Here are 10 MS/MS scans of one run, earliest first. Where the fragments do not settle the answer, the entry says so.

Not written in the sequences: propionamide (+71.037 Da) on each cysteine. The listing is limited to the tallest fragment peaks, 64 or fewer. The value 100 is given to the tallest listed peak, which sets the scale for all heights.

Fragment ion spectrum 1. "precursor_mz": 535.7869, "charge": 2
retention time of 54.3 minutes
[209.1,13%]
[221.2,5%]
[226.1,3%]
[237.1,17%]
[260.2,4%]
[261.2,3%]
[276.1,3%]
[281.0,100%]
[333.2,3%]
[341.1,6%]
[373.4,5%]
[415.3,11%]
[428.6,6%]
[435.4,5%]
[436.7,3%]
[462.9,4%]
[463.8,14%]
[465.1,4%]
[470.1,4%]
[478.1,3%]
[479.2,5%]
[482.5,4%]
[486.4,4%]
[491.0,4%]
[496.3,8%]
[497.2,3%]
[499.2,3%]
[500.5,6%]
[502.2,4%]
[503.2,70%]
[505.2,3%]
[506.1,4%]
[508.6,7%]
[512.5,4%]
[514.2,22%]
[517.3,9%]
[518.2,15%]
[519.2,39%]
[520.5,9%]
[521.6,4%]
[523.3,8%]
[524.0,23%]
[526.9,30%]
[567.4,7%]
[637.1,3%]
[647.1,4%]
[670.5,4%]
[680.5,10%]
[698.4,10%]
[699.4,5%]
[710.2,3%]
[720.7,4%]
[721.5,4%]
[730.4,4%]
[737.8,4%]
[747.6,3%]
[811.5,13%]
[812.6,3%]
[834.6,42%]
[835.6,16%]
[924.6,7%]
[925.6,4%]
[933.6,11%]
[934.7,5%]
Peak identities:
260.2,y2
373.4,y3
834.6,y7
933.6,y8
237.1,b2
698.4,b6
811.5,b7
924.6,b8
333.2,b3-H2O
680.5,b6-H2O
209.1,a2
526.9,precursor-H2O++
699.4,b6 isotope
812.6,b7 isotope
835.6,y7 isotope
925.6,b8 isotope
934.7,y8 isotope
Shortlist: {"HVNMSELIK": 0.99}
Modified residues: none | Error: +0.2 ppm | Neutral mass: 1069.559 Da

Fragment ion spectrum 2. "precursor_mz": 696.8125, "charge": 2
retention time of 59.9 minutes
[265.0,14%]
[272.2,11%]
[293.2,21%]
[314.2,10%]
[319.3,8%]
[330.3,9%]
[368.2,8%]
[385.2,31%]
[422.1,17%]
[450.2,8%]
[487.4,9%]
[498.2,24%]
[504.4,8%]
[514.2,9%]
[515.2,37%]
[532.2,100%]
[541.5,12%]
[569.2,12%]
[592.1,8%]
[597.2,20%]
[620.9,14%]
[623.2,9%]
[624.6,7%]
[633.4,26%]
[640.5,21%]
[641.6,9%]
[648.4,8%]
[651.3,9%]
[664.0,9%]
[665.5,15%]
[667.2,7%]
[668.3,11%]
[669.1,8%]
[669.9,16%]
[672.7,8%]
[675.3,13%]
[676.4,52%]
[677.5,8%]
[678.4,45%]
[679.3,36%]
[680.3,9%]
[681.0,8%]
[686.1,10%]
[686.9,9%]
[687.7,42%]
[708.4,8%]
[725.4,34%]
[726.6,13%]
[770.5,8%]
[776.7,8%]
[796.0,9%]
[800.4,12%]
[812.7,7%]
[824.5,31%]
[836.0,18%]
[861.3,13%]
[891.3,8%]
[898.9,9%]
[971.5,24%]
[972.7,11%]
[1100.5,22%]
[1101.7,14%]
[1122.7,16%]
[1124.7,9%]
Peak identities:
319.3,y3
450.2,y4
597.2,y5
725.4,y6
824.5,y7
971.5,y8
1100.5,y9
293.2,b2
422.1,b3
569.2,b4
668.3,b5
708.4,y6-NH3
687.7,precursor-H2O++
726.6,y6 isotope
972.7,y8 isotope
Shortlist: {"YEEFVQM(ox)MTAK": 0.90, "YEEFVQMM(ox)TAK": 0.10}
Modified residues: oxidation on M7 | Error: +0.2 ppm | From protein: Calmodulin-1 (CALM1, P0DP23) | Residues: 139-149 | Neutral mass: 1391.610 Da

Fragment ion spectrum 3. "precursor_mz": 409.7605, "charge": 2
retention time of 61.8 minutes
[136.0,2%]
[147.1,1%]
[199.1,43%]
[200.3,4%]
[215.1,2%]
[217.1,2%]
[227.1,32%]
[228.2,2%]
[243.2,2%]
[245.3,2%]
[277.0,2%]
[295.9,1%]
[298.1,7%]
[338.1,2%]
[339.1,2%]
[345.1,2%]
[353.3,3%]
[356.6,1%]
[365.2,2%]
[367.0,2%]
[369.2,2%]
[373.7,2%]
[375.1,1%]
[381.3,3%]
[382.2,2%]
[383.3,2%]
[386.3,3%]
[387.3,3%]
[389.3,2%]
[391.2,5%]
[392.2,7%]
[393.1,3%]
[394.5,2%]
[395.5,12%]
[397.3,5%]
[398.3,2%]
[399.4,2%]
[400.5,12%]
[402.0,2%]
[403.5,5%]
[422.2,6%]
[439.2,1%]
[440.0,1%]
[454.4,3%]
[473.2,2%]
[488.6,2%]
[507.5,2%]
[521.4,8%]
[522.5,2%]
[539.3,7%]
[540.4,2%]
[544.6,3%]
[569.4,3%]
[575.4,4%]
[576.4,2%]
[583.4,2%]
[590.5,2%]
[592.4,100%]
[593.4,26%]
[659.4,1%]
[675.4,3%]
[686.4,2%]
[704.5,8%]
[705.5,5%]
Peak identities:
422.2,y3
521.4,y4
592.4,y5
227.1,b2
298.1,b3
397.3,b4
575.4,y5-NH3
199.1,a2
400.5,precursor-H2O++
522.5,y4 isotope
593.4,y5 isotope
Shortlist: {"LIAVFQK": 0.99}
Modified residues: none | Error: +0.3 ppm | From protein: Protein S100-A11 (S100A11, P31949) | Residues: 17-23 | Neutral mass: 817.506 Da

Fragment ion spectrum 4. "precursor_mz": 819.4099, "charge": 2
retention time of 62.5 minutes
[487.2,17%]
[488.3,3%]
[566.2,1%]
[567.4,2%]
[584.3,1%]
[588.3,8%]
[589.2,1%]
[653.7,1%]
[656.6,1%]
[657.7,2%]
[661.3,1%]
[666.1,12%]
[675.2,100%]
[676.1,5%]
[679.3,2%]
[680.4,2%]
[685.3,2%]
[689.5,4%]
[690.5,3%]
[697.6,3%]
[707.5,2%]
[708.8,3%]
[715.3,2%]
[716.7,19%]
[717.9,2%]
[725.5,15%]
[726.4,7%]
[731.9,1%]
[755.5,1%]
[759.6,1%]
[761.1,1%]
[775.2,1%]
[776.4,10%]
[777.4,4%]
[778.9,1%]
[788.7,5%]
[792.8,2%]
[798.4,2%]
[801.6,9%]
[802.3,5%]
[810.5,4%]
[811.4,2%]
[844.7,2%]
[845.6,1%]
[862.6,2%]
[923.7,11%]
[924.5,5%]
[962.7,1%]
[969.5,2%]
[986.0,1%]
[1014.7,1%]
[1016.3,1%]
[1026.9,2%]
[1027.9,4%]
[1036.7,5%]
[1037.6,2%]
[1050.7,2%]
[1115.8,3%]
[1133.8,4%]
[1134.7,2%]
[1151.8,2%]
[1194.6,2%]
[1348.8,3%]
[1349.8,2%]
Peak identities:
487.2,y5
588.3,y6
689.5,y7
776.4,y8
923.7,y9
1036.7,y10
1348.8,y14
675.2,y14++
725.5,y15++
715.3,b8
1151.8,b12
666.1,y14-H2O++
716.7,y15-H2O++
697.6,b8-H2O
1133.8,b12-H2O
810.5,precursor-H2O++
488.3,y5 isotope
589.2,y6 isotope
690.5,y7 isotope
777.4,y8 isotope
924.5,y9 isotope
1037.6,y10 isotope
1134.7,b12-H2O isotope
1349.8,y14 isotope
Shortlist: {"STTPGGTLFSTTPGGTR": 0.99}
Modified residues: none | Error: -0.3 ppm | From protein: Eukaryotic translation initiation factor 4E-binding protein 1 (EIF4EBP1, Q13541) | Residues: 35-51 | Neutral mass: 1636.805 Da

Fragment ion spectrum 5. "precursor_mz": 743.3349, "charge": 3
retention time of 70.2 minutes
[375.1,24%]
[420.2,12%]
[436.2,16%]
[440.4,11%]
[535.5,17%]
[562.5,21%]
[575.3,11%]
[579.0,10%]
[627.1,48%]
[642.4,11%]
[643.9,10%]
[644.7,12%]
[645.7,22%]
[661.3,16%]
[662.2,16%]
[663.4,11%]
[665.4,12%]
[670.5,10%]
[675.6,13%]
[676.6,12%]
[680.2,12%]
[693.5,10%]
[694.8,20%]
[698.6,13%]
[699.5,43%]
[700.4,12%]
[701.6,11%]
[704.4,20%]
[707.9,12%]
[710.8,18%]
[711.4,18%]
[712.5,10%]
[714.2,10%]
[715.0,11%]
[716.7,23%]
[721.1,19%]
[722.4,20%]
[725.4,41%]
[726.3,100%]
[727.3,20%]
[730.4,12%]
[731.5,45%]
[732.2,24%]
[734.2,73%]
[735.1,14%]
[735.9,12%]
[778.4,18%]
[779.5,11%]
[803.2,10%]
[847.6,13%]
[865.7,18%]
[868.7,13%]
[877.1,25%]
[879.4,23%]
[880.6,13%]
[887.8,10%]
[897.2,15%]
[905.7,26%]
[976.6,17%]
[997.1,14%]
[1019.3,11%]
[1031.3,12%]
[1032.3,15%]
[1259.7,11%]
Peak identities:
436.2,y3
535.5,y4
778.4,y6
879.4,y7
562.5,y9++
627.1,y10++
877.1,y15++
976.6,b10
675.6,b13++
726.3,b14++
847.6,b16++
905.7,y16++ or b9
779.5,y6 isotope
880.6,y7 isotope
Shortlist: {"AM(ox)LSGPGQFAEN(deam)ETNEVNFR": 0.70, "AM(ox)LSGPGQFAENETN(deam)EVNFR": 0.10, "none of these": 0.20}
Neutral mass: 2226.983 Da

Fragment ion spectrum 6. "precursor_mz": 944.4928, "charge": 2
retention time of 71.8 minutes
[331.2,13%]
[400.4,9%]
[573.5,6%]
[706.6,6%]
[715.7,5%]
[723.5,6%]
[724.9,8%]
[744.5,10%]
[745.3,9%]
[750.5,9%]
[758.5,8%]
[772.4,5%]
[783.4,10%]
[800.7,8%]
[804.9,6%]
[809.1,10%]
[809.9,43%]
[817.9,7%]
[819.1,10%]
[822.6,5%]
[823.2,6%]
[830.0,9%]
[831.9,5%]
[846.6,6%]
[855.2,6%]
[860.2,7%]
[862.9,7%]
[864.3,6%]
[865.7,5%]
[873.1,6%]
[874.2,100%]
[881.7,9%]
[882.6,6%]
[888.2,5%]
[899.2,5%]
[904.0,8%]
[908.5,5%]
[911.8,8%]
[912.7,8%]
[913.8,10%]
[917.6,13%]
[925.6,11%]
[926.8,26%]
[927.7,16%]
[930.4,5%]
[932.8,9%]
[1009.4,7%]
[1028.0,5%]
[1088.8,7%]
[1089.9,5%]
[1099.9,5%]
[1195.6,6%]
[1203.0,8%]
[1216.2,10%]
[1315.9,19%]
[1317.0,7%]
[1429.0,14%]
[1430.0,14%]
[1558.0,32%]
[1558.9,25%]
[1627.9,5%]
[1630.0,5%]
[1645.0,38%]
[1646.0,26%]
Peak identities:
331.2,y3
573.5,y5
800.7,y7
913.8,y8
744.5,b7
1088.8,b11
1203.0,b12
1315.9,b13
1429.0,b14
1558.0,b15
1645.0,b16
823.2,b16++
1089.9,b11 isotope
1317.0,b13 isotope
1430.0,b14 isotope
1558.9,b15 isotope
1646.0,b16 isotope
Shortlist: {"RLSNVSSSGSINLLESPQ": 0.99}
Modified residues: none | Error: +0.7 ppm | From protein: Microtubule-associated protein 2 (MAP2, P11137) | Residues: 1793-1810 | Neutral mass: 1886.971 Da

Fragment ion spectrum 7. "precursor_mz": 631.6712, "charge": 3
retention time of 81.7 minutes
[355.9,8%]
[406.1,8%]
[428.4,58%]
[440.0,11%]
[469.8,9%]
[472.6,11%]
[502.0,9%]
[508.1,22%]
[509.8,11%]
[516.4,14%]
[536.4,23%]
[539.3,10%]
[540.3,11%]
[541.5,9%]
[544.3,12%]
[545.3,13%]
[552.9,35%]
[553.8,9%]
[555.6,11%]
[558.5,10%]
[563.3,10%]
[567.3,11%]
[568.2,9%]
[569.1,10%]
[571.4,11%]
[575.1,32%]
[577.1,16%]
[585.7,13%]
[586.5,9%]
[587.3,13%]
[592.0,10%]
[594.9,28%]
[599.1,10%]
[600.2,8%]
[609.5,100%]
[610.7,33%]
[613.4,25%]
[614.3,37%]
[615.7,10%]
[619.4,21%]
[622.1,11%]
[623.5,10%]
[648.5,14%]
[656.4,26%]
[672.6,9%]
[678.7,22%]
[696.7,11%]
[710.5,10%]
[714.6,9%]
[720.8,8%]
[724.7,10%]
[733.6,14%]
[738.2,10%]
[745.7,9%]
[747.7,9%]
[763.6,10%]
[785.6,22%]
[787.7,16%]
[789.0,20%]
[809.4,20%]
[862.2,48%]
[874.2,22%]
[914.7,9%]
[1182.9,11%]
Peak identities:
428.4,y4
656.4,y6
785.6,y7
914.7,y8
862.2,y17++
809.4,b9
619.4,b13++
874.2,b18++
733.6,b15++ or y14-H2O++
Shortlist: {"AVPAAAAQEAVEEDIPIAK": 0.90}
Modified residues: none | Error: +1.4 ppm | From protein: Large ribosomal subunit protein bL12m (MRPL12, P52815) | Residues: 107-125 | Neutral mass: 1891.992 Da

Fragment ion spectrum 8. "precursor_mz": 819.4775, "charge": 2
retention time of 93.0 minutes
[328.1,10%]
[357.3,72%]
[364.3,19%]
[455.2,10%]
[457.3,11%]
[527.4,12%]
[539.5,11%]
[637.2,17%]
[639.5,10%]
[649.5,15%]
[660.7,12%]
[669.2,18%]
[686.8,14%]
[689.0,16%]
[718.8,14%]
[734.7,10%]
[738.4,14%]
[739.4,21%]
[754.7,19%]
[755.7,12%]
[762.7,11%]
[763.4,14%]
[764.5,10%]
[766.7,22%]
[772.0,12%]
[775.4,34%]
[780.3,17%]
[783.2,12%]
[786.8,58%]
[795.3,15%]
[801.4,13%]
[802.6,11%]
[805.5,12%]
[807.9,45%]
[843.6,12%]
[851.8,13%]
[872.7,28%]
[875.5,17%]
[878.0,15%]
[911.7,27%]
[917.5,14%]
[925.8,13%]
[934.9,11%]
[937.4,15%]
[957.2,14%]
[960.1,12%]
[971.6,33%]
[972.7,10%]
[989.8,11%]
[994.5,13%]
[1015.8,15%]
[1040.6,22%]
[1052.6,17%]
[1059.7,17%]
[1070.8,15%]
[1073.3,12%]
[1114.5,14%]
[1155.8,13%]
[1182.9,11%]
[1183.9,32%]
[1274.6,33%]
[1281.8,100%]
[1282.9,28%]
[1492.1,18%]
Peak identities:
357.3,y3
527.4,y5
872.7,y8
971.6,y9
1070.8,y10
1183.9,y11
455.2,b5
766.7,b8
1281.8,b13
1492.1,b15
649.5,b7-H2O
639.5,a7 or y6-NH3
972.7,y9 isotope
1282.9,b13 isotope
Shortlist: {"GVQGIIVVN(deam)TEGIPIK": 0.80, "none of these": 0.20}
Neutral mass: 1636.940 Da

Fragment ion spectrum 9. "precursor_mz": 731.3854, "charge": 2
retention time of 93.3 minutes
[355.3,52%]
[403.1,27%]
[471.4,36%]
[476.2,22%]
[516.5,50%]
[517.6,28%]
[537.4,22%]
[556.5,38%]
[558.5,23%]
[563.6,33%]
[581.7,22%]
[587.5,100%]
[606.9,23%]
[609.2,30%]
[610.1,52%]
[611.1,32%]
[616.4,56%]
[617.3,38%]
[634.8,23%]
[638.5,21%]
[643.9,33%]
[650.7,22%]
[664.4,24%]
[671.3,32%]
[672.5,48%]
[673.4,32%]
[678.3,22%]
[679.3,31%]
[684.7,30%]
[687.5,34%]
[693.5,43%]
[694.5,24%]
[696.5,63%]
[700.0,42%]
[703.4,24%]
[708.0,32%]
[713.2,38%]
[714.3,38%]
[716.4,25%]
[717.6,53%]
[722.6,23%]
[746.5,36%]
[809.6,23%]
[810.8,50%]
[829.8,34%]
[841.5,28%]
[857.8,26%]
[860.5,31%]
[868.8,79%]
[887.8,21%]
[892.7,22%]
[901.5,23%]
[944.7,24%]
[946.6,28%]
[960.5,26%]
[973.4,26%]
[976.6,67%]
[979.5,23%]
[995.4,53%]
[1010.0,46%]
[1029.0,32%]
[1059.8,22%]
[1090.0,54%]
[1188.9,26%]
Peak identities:
516.5,y4
587.5,y5
716.4,y6
829.8,y7
976.6,y8
746.5,b7
946.6,b9
1059.8,b10
355.3,b4-H2O
722.6,precursor-H2O++
Shortlist: {"GN(deam)SIIM(ox)LEALERV": 0.95}
Modified residues: deamidation on N2 and oxidation on M6 | Error: +1.2 ppm | Neutral mass: 1460.756 Da

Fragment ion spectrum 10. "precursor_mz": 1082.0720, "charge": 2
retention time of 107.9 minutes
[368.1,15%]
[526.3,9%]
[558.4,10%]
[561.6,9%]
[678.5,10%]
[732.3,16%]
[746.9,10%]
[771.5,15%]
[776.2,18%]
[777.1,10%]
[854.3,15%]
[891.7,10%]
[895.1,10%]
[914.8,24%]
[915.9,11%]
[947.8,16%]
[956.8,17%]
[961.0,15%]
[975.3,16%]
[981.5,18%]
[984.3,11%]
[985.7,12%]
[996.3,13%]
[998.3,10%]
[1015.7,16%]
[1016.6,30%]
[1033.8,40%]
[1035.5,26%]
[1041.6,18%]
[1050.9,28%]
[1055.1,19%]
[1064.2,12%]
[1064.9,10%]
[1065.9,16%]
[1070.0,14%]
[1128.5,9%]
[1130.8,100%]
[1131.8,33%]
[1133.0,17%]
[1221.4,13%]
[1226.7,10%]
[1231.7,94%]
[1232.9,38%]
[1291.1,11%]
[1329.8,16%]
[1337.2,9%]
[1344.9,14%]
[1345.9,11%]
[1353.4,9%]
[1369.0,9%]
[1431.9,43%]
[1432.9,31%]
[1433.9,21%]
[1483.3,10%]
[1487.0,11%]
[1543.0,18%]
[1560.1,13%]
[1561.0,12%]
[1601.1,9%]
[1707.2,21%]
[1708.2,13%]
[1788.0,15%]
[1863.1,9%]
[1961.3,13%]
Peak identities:
678.5,y6
1130.8,y10
1231.7,y11
1344.9,y12
1431.9,y13
1560.1,y14
1707.2,y15
854.3,y15++
1863.1,y17
961.0,y18++
996.3,y19++
732.3,b8
1601.1,b16
1543.0,y14-NH3
914.8,b10-H2O
1226.7,b13-NH3
1015.7,b11-H2O or y9-H2O
1016.6,b11-NH3 or y9-NH3
1033.8,y9 or b11
915.9,b10-H2O isotope
1131.8,y10 isotope
1345.9,y12 isotope
1432.9,y13 isotope
1561.0,y14 isotope
1708.2,y15 isotope
Shortlist: {"ATAGGVFQSITPIEIDM(ox)IVGK": 0.85, "ATAGGVFQSITP(ox)IEIDMIVGK": 0.10}
Modified residues: oxidation on M17 | Error: +0.1 ppm | From protein: Profilin-2 (PFN2, P35080) | Residues: 34-54 | Neutral mass: 2162.129 Da

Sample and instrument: The origin of the sample is Homo sapiens. Conditions of this sample: material: neurons. The peptides come from proteins digested with trypsin. Instrument: LTQ Orbitrap Velos; fragmentation: CID. MS2 resolution: low (0.5 m/z tolerance).